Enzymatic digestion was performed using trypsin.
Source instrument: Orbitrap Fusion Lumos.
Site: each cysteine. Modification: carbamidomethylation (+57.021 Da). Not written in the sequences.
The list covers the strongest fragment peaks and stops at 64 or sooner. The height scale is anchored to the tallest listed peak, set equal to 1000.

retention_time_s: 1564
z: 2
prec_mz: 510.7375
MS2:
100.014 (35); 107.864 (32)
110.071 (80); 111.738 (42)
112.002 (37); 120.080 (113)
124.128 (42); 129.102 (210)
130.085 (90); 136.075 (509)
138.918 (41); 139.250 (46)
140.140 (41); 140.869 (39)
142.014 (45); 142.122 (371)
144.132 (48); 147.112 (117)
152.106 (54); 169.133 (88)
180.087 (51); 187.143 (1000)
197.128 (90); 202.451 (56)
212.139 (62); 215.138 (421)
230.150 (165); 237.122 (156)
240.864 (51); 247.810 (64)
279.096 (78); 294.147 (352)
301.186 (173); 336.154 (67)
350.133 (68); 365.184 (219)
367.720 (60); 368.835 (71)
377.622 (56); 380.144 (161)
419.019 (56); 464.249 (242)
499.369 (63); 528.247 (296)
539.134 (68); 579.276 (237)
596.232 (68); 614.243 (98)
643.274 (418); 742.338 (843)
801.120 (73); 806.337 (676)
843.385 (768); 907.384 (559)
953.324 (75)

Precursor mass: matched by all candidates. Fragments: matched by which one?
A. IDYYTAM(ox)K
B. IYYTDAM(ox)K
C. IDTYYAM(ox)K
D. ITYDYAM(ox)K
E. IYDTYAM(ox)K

The answer is D.

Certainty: almost certain, 99%
Peak identities:
y_1	147.11
y_2	294.15
y_3	365.18
y_4	528.25
y_5	643.27
y_6	806.34
y_7	907.38
b_2	215.14
y_1-H2O	129.10
y_1-NH3	130.09
y_2-CH4SO	230.15
y_3-CH4SO	301.19
y_4-CH4SO	464.25
y_5-CH4SO	579.28
y_6-CH4SO	742.34
y_7-CH4SO	843.39
b_2-H2O	197.13
a_2	187.14
int(YD)	279.10
int(DYA)	350.13
int(TYD)	380.14
immonium Y	136.08